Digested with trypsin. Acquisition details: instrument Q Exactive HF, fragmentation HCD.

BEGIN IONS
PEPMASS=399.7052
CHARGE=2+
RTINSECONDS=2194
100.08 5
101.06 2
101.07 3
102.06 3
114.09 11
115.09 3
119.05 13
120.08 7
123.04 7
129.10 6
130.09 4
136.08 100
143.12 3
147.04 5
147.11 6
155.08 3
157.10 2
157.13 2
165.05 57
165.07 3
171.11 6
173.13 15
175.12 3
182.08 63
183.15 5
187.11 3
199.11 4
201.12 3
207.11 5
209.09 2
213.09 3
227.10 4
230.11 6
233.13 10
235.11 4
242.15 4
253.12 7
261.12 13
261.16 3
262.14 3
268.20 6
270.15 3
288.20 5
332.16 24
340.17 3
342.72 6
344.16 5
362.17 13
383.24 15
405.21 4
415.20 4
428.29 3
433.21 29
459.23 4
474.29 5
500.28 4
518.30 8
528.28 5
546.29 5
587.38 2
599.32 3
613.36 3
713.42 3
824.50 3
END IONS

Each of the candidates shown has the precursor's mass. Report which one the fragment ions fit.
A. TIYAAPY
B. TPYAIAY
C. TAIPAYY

TPYAIAY, choice B. Matched b and y ions: 1 for A, 6 for B and 2 for C.

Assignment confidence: high
Ions assigned:
Imm-Y: 136.08
a2: 171.11
y1: 182.08
b2: 199.11
internal-PY-CO: 233.13
y2-H2O: 235.11
y2: 253.12
internal-PY: 261.12
internal-PYA: 332.16
b3-H2O: 344.16
b3: 362.17
a4: 405.21
b4-H2O: 415.20
b4: 433.21
a5: 518.30
b5-H2O: 528.28
b5: 546.29
b6-H2O: 599.32